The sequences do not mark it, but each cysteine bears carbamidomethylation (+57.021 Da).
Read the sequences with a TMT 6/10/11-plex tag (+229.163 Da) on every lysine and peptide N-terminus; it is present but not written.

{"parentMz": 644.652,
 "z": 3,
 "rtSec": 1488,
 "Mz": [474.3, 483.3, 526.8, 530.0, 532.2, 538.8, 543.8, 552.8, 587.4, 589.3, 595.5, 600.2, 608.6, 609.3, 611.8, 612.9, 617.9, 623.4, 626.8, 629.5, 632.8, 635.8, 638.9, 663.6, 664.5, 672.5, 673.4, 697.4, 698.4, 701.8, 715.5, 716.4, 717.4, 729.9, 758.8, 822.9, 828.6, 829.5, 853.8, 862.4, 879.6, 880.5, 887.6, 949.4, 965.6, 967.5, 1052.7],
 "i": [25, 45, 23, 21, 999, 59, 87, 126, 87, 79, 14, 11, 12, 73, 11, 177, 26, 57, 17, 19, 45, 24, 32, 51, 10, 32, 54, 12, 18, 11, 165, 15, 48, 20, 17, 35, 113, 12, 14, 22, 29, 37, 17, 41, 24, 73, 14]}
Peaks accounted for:
| m/z | ion |
|---|---|
| 587.4 | y5 |
| 715.5 | y6 |
| 828.6 | y7 |
| 965.6 | y8 |
| 483.3 | y8^2 |
| 1052.7 | y9 |
| 526.8 | y9^2 |
| 672.5 | y11^2 |
| 729.9 | y12^2 |
| 474.3 | b2 |
| 589.3 | b3 |
| 717.4 | b4 |
| 880.5 | b5 |
| 967.5 | b6 |
| 552.8 | b7^2 |
| 609.3 | b8^2 |
| 673.4 | b9^2 |
| 822.9 | b12^2 |
| 879.6 | b13^2 |
| 862.4 | b5-H2O |
| 949.4 | b6-H2O |
| 543.8 | b7-H2O^2 |
| 716.4 | y6 iso1 |
| 829.5 | y7 iso1 |
Putative peptide: EDDQYSHLQGNQLR
Chance of being right: 99%
Molecular formula: C78[13C]4H127N24[15N]O29
Theoretical neutral mass: 1930.9336 Da
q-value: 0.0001
Organism: Homo sapiens
Neutral mass: 1930.934 Da
Residues whose order the peaks leave open: E1-D2, G10-Q12

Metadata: Sample species: Homo sapiens. The sample: run type: fraction series; strain: Jurkat; material: cells; health: T-cell acute lymphoblastic leukemia cell line; time: 4 hours; tmt channels: vehicle (DMSO) x3, ALV1 1 µM, ALV2 1 µM; fraction: 14. Proteins were subjected to digestion with trypsin. Measured on Orbitrap Fusion Lumos (CID). Fragment masses are of low resolution, good to about 0.5 m/z.